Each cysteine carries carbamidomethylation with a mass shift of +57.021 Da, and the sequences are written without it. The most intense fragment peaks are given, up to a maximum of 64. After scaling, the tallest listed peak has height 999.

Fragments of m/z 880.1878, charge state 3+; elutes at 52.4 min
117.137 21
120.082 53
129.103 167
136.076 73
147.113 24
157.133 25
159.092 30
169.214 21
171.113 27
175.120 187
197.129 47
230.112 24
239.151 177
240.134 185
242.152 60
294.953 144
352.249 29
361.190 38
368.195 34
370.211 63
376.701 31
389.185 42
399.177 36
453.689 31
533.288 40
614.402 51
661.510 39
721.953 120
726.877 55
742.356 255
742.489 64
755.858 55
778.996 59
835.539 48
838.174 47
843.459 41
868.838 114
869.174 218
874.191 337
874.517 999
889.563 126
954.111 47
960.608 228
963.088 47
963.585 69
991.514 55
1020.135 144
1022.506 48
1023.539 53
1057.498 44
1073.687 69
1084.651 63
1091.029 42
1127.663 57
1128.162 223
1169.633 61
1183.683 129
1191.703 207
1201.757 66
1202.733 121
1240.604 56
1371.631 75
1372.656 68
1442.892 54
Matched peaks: 175.120 (y1) | 614.402 (y5) | 742.489 (y6) | 889.563 (y7) | 960.608 (y8) | 1073.687 (y9) | 1201.757 (y10) | 1442.892 (y12) | 721.953 (y12 2+) | 963.088 (y16 2+) | 1127.663 (y19 2+) | 1191.703 (y20 2+) | 239.151 (b2-H2O) | 240.134 (b2-NH3) | 368.195 (b3-NH3) | 533.288 (b9-H2O 2+) | 874.191 (precursor-H2O 3+) | 874.517 (precursor-NH3 3+) | 242.152 (internal-LQ) | 370.211 (internal-LQQ) | 120.082 (imm F) | 963.585 (y16 2+ isotope)
Proposed sequence: QKQSELQQLILQQIAFKNLVLR 99%
PTMs: none | Elemental formula: C119H204N34O33 | Explained intensity: 53% | Cleavages seen: 11 of 21 | Protein match: Transcription factor Dp family member 3 (TFDP3, Q5H9I0) | Protein positions: 213-234 | Taxon: Homo sapiens | Measured neutral mass: 2637.542 Da | Residues whose order the peaks leave open: Q1-K2, S4-L6, Q7-I10, L11-Q12, N18-L21

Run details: The biological material was derived from Homo sapiens. Digest: trypsin. Fragmented by HCD.